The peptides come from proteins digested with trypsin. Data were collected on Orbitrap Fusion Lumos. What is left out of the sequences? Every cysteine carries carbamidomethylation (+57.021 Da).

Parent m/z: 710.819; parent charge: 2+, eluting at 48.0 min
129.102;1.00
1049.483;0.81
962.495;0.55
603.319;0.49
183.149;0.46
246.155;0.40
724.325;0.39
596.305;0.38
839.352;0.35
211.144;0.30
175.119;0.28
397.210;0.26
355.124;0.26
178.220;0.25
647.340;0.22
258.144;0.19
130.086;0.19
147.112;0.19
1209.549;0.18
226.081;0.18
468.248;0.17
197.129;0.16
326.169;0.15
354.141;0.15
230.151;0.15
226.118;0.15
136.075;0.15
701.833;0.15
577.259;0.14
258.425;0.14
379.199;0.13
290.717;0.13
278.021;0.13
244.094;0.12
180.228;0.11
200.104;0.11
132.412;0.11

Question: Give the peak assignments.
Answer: 175.119 y1 +R, 246.155 y2 +A, 577.259 y5 +SED, 724.325 y6 +F, 839.352 y7 +D, 1049.483 y9 +PI, 244.094 b2 +QD, 226.081 b2-H2O, 354.141 b3-H2O, 355.124 b3-NH3, 326.169 PID internal

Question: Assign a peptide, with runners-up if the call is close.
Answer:
1. QDQPIDFSEDAR [0.99]

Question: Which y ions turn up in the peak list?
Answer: y1, y2, y5, y6, y7 and y9.

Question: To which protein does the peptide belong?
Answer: Large ribosomal subunit protein mL38 (MRPL38, Q96DV4), residues 275 to 286.